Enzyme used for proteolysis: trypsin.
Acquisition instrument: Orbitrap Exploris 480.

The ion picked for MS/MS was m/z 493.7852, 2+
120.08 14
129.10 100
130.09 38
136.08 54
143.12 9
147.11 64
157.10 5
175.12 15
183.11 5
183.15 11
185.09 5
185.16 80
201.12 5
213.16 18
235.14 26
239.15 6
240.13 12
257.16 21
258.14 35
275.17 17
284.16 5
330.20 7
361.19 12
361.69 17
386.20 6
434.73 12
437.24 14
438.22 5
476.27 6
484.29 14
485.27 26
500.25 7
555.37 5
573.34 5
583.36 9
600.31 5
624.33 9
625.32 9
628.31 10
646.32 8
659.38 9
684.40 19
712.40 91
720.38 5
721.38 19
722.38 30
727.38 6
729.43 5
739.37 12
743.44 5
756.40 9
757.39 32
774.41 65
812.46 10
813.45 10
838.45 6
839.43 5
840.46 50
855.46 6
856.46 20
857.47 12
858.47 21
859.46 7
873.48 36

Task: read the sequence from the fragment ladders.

Precursor at m/z 493.7852 and 2+, hence neutral mass 985.556 Da.

y series (read from the C-terminus; start 19.018, water plus a proton):
y1 147.11: +128.09 = K
y2 275.17: +128.06 = Q
y 659.38: +384.21 = an open gap
y 774.41: +115.03 = D
y 873.48: +99.07 = V
Interval from the last y ion to the full peptide (MH+): 113.08 = L/I

b ions: N-terminus first, starting mass one proton (1.007):
b2 213.16: +212.15 = a gap that may be L/I + V (this step gives no order)
b4 484.29: +271.13 = a gap that may be D + R (this step gives no order)
b5 583.36: +99.07 = V
b6 712.40: +129.04 = E
b7 840.46: +128.06 = Q
End of the b ladder to MH+ - H2O: 128.09 = K

Across the two ladders, b 484.29 to the complement of y 659.38: 156.10 = R

matched_peptide = LVDRVEQK; calculated_mass = 985.556 Da. The mass differences alone cannot distinguish L from I.

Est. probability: 0.99
Annotated peaks:
147.11,y1
275.17,y2
659.38,y5
330.20,y5^2+
774.41,y6
873.48,y7
437.24,y7^2+
213.16,b2
484.29,b4
583.36,b5
712.40,b6
840.46,b7
129.10,y1-18
130.09,y1-17
257.16,y2-18
258.14,y2-17
386.20,y3-18
756.40,y6-18
757.39,y6-17
855.46,y7-18
856.46,y7-17
185.16,a2
555.37,a5
684.40,a6
812.46,a7
485.27,precursor-17^2+
500.25,internal DRVE